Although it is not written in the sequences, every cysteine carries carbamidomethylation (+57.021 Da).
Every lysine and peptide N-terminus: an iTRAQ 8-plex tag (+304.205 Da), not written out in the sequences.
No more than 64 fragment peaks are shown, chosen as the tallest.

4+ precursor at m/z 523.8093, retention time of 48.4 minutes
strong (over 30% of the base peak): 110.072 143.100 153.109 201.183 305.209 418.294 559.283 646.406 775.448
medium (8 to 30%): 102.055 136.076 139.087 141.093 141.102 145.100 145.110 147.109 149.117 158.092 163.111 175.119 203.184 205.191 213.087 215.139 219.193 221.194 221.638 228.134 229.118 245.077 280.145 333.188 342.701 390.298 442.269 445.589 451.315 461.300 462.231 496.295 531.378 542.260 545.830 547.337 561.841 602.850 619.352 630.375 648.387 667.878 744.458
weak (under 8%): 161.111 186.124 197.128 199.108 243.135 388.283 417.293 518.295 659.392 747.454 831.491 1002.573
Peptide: IIDELNVKPEGTR (prob. 99%)
Chemical formula: C78[13C]14H158N24[15N]2O28
Monoisotopic mass: 2091.2149 Da
Precursor mass error: -3.3 ppm
Cleavages seen: 11 of 12
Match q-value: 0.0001
Source protein: Collagen alpha-3(VI) chain (COL6A3, P12111)
Position in protein: 862-874
Taxon: Homo sapiens
Order not fixed by the main ion series: G11-T12
Peak annotations: [(102.06, "imm E"), (158.09, "y1-17"), (175.12, "y1"), (280.15, "y5^2"), (333.19, "y3"), (390.30, "a1"), (418.29, "b1"), (462.23, "y4"), (496.30, "y6^2"), (531.38, "b2"), (542.26, "y5-17"), (545.83, "y7^2"), (559.28, "y5"), (602.85, "y8^2"), (646.41, "b3"), (659.39, "y9^2"), (747.45, "a4"), (775.45, "b4"), (1002.57, "b6")]

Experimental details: Derived from Homo sapiens. Experimental condition: material: uterosacral ligament connective tissue. The digesting enzyme was trypsin. Spectra from Q Exactive.